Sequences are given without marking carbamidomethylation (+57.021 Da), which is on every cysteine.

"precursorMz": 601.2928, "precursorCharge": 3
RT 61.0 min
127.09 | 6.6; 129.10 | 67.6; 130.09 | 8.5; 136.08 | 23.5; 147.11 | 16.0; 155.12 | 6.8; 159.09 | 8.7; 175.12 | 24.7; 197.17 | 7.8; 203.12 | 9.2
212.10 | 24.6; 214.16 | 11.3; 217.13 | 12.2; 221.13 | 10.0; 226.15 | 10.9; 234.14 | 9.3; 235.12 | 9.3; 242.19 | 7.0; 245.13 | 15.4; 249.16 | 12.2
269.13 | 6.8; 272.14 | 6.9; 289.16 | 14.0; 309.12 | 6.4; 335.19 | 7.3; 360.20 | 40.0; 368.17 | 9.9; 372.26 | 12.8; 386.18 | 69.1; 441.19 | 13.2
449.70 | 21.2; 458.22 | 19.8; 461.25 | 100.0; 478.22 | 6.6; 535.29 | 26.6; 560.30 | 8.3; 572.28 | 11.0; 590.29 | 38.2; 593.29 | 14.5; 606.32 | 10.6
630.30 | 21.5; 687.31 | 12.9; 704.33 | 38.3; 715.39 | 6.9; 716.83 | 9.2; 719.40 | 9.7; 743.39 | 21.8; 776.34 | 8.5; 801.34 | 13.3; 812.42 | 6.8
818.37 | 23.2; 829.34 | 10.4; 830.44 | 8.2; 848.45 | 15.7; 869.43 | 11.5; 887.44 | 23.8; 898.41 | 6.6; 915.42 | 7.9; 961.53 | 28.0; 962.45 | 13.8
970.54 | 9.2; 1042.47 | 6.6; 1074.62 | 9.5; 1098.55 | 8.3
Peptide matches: {"TFHPFISGPNNETANR": "99%"}
Calculated mass: 1800.8543 Da; Explained intensity: 58%; Bonds covered: 11 of 15; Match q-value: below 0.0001; Organism: Nematostella vectensis; Residues the ladder does not order: T1-H3, P4-F5, S7-G8
Interpreted peaks: y1 = 175.12; y2 = 289.16; y3 = 360.20; y4 = 461.25; y5 = 590.29; y6 = 704.33; y7 = 818.37; y8 = 915.42; y8 2+ = 458.22; b3 = 386.18; b5 = 630.30; b6 = 743.39; b8 = 887.44; y2-NH3 = 272.14; y5-H2O = 572.28; y6-NH3 = 687.31; y7-NH3 = 801.34; y8-NH3 = 898.41; y8-NH3 2+ = 449.70; y9-NH3 2+ = 478.22; b3-H2O = 368.17; b8-H2O = 869.43; a2 = 221.13; a6 = 715.39; internal PN = 212.10; internal PF-CO = 217.13; internal HP = 235.12; internal PF = 245.13; internal GPN = 269.13

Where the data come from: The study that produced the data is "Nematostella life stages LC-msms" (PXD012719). The biological material was derived from Nematostella vectensis. Digestion: trypsin. The measurements used Q Exactive as the mass spectrometer and HCD for fragmentation.